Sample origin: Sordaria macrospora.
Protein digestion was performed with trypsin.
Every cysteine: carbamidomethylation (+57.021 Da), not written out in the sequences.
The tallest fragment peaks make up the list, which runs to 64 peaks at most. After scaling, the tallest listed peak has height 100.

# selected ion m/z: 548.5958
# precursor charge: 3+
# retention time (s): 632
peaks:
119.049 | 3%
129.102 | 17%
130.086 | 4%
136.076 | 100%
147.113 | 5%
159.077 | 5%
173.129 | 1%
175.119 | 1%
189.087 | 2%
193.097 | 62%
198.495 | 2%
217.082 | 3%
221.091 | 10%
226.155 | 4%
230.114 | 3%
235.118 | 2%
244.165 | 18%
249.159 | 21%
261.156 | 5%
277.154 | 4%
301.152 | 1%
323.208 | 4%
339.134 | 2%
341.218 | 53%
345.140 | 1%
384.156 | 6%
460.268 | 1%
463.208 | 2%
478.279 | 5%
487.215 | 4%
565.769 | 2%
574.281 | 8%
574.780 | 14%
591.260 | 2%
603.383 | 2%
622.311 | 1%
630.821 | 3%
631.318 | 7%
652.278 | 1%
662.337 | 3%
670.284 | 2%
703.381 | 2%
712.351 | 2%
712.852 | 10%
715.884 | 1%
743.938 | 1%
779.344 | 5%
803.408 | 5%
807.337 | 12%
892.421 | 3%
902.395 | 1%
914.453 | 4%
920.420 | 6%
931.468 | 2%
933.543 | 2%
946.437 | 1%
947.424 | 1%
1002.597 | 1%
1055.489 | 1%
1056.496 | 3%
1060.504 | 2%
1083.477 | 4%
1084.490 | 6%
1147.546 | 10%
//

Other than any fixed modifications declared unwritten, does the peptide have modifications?
No, nothing to report.

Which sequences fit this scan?
GYYISEQTSHHPPK
Match confidence: 90%

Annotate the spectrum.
[(136.076, "immonium Y"), (193.097, "a2"), (341.218, "y3"), (249.159, "internal-YI-28"), (244.165, "y2"), (129.102, "y1-18"), (221.091, "b2"), (1147.546, "y10"), (574.281, "y10(2+)"), (384.156, "b3"), (147.113, "y1"), (803.408, "y7"), (478.279, "y4"), (277.154, "internal-YI"), (226.155, "y2-18"), (323.208, "y3-18"), (914.453, "y8-17"), (130.086, "y1-17"), (230.114, "internal-QT"), (630.821, "y11(2+)"), (217.082, "internal-SE"), (189.087, "internal-TS"), (235.118, "internal-HP"), (712.351, "y12(2+)"), (1060.504, "y9"), (565.769, "y10-17(2+)"), (931.468, "y8"), (460.268, "y4-18"), (622.311, "y11-17(2+)"), (652.278, "b11(2+)"), (345.140, "internal-SEQ")]

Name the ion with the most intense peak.
At m/z 136.076 the ion is immonium Y, which denotes the immonium ion of tyrosine.

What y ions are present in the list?
y1, y2, y3, y4, y7, y8, y9, y10, y11 and y12.